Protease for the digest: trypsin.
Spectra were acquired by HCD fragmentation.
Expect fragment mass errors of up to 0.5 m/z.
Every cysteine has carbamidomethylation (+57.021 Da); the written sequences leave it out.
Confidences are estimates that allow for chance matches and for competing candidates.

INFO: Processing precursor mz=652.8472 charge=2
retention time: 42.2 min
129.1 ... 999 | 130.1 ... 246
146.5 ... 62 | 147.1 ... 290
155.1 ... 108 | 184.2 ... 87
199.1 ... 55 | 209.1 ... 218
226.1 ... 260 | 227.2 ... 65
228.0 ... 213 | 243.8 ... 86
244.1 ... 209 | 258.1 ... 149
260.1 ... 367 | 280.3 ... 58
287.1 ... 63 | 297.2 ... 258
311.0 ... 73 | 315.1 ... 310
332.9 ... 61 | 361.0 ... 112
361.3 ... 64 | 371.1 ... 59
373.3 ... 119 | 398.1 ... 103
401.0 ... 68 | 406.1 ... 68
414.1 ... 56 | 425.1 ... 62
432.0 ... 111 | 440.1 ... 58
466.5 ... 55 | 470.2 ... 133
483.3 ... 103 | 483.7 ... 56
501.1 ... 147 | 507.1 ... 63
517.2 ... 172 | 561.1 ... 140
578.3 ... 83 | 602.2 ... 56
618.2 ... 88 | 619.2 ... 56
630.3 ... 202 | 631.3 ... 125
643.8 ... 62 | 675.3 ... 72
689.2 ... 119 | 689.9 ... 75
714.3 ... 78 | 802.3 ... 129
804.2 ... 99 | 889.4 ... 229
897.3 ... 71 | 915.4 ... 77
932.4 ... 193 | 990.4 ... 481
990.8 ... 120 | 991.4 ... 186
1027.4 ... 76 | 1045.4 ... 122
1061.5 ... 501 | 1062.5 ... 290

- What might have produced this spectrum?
  DKATCVEQILK
Confidence: firm

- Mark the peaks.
  y1-H2O = 129.1; y9 = 1061.5; y8 = 990.4; y2 = 260.1; b3 = 315.1; y1 = 147.1; y9 M+1 = 1062.5; b2-H2O = 226.1; b3-H2O = 297.2; y7 = 889.4; b2 = 244.1; y5 = 630.3; b8 = 932.4; b9 = 1045.4; y3 = 373.3; b4-H2O = 398.1; y4-H2O = 483.3; b7 = 804.2; b8-NH3 = 915.4; b9-H2O = 1027.4; b6 = 675.3; a3 = 287.1; precursor-H2O++ = 643.8

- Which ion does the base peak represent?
  What appears at m/z 129.1 is y1-H2O, namely the last residue (K), charge 1+ after loss of water.

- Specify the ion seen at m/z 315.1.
  m/z 315.1 is due to b3, that is, the first 3 residues (DKA), charge 1+.